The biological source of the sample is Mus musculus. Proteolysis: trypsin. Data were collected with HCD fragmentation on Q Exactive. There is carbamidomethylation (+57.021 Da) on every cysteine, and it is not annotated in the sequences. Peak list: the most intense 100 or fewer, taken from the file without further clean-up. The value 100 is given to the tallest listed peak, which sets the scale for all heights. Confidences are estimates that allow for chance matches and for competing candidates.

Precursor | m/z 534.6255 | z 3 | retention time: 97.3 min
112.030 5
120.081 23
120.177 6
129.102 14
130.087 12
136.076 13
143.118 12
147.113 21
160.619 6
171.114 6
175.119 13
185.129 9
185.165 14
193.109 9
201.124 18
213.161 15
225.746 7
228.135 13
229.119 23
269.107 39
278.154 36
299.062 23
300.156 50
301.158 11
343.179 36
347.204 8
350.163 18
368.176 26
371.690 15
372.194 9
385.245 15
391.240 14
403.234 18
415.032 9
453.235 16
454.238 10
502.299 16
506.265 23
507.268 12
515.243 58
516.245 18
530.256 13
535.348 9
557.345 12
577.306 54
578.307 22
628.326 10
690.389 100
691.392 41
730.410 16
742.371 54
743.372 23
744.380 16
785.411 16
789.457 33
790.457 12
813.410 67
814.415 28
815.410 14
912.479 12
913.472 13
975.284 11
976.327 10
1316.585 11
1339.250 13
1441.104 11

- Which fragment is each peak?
  120.081 Imm-F, 129.102 y1-18, 130.087 y1-17, 143.118 int(LG-28), 147.113 y1, 171.114 int(LG), 185.129 int(LA), 185.165 int(VL-28), 201.124 int(DI-28), 213.161 int(VL), 228.135 int(LGG), 229.119 int(DI), 269.107 b2, 278.154 y2, 300.156 int(LAD), 301.158 int(LAD) 13C, 343.179 b6^2, 350.163 b3-18, 368.176 b3, 371.690 b7^2, 372.194 b7^2 13C, 391.240 y3, 506.265 y4, 507.268 y4 13C, 515.243 b4, 516.245 b4 13C, 577.306 y5, 578.307 y5 13C, 628.326 b5, 690.389 y6, 691.392 y6 13C, 742.371 b7, 743.372 b7 13C, 744.380 b7 13C2, 785.411 a8, 789.457 y7, 790.457 y7 13C, 813.410 b8, 814.415 b8 13C, 912.479 b9

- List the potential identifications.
  1. HMVFLGGAVLADIMK (confident, 99%)

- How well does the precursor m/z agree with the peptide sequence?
  The calculated m/z equals 534.6229; accordingly, the error equals +4.8 ppm.

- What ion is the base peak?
  The identity of the m/z 690.389 peak is y6: the last 6 residues (LADIMK), charge 1+.